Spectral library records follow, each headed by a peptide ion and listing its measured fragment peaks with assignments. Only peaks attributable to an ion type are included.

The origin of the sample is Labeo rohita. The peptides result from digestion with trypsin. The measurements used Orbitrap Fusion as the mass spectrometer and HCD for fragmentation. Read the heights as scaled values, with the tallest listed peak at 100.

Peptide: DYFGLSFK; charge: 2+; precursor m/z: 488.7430
120.080: 27 imm F
129.101: 7 y1-H2O
130.085: 4 y1-NH3
136.074: 16 imm Y
147.112: 9 y1
251.101: 100 a2
258.141: 4 internal GLS
261.085: 3 b2-H2O
279.095: 7 b2
294.179: 10 y2
318.178: 2 internal FGL
349.696: 3 y6^2
381.211: 16 y3
494.294: 7 y4
551.315: 28 y5
698.382: 41 y6
Assignment confidence: 99%

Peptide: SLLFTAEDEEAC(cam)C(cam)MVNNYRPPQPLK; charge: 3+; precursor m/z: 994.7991
120.080: 17 imm F
173.127: 79 a2
201.122: 100 b2
233.163: 20 internal LF-CO
249.122: 10 internal FT
261.158: 15 internal LF
314.205: 81 b3
357.247: 34 y3
461.273: 8 b4
679.409: 45 y6
808.899: 8 y13^2
835.507: 17 y7
888.913: 14 y14^2
924.434: 15 y15^2
924.935: 24 y15^2 iso1
988.947: 12 y16^2
989.454: 17 y16^2 iso1
998.569: 11 y8
1044.965: 8 y17-NH3^2
1053.473: 18 y17^2
1053.972: 30 y17^2 iso1
1110.984: 25 y18^2
1111.485: 41 y18^2 iso1
1175.508: 31 y19^2
1176.006: 52 y19^2 iso1
1211.022: 44 y20^2
1226.654: 27 y10
1253.041: 12 y21-NH3^2
1261.547: 56 y21^2
1325.716: 10 y11
1335.080: 31 y22^2
1335.584: 62 y22^2 iso1
1391.625: 8 y23^2
Assignment confidence: 99%

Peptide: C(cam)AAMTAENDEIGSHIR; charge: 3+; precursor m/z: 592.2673
102.054: 15 imm E
110.070: 12 imm H
133.042: 20 a1
145.096: 9 internal TA-CO
173.091: 12 internal TA
175.118: 23 y1
204.079: 70 a2
230.076: 9 internal ND
232.074: 45 b2
288.201: 11 y2
303.110: 67 b3
425.260: 10 y3
512.291: 15 y4
569.312: 100 y5
620.795: 11 y11^2
671.319: 10 y12^2
682.394: 48 y6
811.435: 22 y7
926.462: 21 y8
1040.504: 24 y9
1169.543: 17 y10
1240.583: 10 y11
Assignment confidence: 99%